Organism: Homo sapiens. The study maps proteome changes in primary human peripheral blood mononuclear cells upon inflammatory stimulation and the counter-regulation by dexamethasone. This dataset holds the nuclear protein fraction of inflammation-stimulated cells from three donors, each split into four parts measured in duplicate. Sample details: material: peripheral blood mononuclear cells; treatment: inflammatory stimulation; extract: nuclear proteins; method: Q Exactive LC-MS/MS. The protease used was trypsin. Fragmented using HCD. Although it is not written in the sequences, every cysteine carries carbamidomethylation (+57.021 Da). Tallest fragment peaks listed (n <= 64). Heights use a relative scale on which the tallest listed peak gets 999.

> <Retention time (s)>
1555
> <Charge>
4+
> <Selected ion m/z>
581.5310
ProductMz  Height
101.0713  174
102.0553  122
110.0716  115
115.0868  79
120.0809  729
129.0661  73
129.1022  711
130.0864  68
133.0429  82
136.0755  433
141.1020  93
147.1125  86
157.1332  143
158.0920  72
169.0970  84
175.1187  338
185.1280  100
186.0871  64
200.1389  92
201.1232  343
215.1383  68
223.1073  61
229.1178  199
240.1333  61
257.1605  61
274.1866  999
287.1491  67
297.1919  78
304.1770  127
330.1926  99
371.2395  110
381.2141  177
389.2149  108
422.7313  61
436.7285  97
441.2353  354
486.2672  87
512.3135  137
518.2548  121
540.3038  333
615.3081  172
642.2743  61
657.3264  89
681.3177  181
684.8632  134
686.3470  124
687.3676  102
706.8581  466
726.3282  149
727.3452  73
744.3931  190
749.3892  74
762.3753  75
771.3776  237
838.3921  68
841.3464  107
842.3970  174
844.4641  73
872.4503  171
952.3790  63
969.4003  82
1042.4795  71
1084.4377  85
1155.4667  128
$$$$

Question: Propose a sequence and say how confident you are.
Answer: FRHVFGQPAKADQCYEDVR
Reliability: 99%
Not ruled out: none found

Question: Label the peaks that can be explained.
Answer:
101.0713 → Q immonium
102.0553 → E immonium
110.0716 → H immonium
120.0809 → F immonium
133.0429 → C(cam) immonium
136.0755 → Y immonium
141.1020 → PA-CO internal
158.0920 → y1-NH3
169.0970 → PA internal
175.1187 → y1
186.0871 → GQ internal
200.1389 → AK internal
257.1605 → y2-NH3
274.1866 → y2
287.1491 → b2-NH3
297.1919 → PAK internal
304.1770 → b2
389.2149 → y3
436.7285 → b7++
441.2353 → b3
518.2548 → y4
540.3038 → b4
681.3177 → y5
687.3676 → b5
726.3282 → y12++
744.3931 → b6
841.3464 → y6
872.4503 → b7
952.3790 → y7-NH3
969.4003 → y7
1084.4377 → y8
1155.4667 → y9

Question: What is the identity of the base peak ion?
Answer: m/z 274.1866: y2, the last 2 residues (VR), charge 1+.

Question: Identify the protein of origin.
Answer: Coronin-1A (CORO1A, P31146), residues 11 to 29.

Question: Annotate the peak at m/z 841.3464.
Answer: At m/z 841.3464: y6, corresponding to the last 6 residues (CYEDVR), charge 1+.